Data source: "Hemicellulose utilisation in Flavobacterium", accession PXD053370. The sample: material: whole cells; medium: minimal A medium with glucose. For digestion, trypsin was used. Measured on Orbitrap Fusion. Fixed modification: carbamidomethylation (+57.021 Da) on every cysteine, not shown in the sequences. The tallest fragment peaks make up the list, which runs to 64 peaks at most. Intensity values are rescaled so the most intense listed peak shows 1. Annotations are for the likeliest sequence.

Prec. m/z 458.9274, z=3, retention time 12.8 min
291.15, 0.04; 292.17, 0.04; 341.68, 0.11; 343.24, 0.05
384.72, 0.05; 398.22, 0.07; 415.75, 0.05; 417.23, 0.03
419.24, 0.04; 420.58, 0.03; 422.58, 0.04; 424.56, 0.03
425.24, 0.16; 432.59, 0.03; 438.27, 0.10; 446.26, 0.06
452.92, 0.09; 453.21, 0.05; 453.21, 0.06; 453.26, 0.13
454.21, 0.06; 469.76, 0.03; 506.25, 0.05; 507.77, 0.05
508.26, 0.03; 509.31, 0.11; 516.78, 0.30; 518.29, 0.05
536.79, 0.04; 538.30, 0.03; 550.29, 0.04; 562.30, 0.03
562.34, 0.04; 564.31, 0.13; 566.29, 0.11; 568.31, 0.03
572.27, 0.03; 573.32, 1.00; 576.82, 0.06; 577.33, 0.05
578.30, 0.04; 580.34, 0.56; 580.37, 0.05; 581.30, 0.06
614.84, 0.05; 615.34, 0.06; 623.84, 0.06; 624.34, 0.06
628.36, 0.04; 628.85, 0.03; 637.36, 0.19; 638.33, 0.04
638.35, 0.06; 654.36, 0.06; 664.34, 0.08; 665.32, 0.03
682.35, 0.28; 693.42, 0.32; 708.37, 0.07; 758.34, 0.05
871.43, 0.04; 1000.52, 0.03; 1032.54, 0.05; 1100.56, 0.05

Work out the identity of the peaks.
ion	m/z
b6^2	341.68
b3	343.24
b7^2	398.22
y7^2	415.75
y11^3	425.24
y3	438.27
prec-18^3	452.92
IDSH internal	453.21
prec-17^3	453.26
y9-18^2	507.77
y9-17^2	508.26
y4	509.31
y9^2	516.78
y10-18^2	564.31
y10^2	573.32
y5	580.34
b11^2	614.84
b11^2 isotope	615.34
y11-18^2	628.36
y11-17^2	628.85
y11^2	637.36
a6	654.36
b6-18	664.34
b6-17	665.32
b6	682.35
y6	693.42
y9	1032.54
b10	1100.56

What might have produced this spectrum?
TKIDSHIAAYKK (prob. 99%)